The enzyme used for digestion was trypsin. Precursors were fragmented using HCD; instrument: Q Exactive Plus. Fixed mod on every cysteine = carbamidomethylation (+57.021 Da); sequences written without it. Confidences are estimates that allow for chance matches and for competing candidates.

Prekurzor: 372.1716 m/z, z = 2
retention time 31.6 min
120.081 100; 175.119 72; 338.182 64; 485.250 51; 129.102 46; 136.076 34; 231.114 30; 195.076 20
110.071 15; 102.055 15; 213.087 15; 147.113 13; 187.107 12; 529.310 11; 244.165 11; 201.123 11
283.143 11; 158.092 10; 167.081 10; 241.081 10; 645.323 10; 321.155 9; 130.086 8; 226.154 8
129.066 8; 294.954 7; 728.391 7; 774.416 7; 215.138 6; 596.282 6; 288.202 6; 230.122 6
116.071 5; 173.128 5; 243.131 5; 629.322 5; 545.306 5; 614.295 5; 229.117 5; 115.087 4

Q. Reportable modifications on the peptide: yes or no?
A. Nope.

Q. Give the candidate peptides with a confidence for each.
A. EEHGSGK [90%]

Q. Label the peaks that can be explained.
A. 147.113 (y1 +K), 485.250 (y5), 243.131 (y5++), 614.295 (y6 +E), 129.102 (y1-H2O), 130.086 (y1-NH3), 187.107 (y2-NH3), 596.282 (y6-H2O), 241.081 (b2-H2O), 102.055 (a1), 110.071 (imm H)

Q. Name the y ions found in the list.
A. y1, y5 and y6.

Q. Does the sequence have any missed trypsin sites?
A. Count: 0.

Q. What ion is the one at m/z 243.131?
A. The signal at m/z 243.131 corresponds to y5++, namely the last 5 residues (HGSGK), charge 2+.